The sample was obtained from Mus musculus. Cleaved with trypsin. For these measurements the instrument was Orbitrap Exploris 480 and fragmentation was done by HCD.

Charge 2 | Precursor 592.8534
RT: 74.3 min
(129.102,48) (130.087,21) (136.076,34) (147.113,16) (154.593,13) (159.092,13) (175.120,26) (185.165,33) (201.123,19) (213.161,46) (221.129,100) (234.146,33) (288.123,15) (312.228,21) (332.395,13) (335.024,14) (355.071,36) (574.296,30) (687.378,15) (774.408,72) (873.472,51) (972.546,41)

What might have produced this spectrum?
1) LVVVSISPQSR, probability 99%

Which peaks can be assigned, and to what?
774.408 -> y7; 873.472 -> y8; 213.161 -> b2; 972.546 -> y9; 185.165 -> a2; 574.296 -> y5; 175.120 -> y1; 312.228 -> b3; 201.123 -> internal-SI; 687.378 -> y6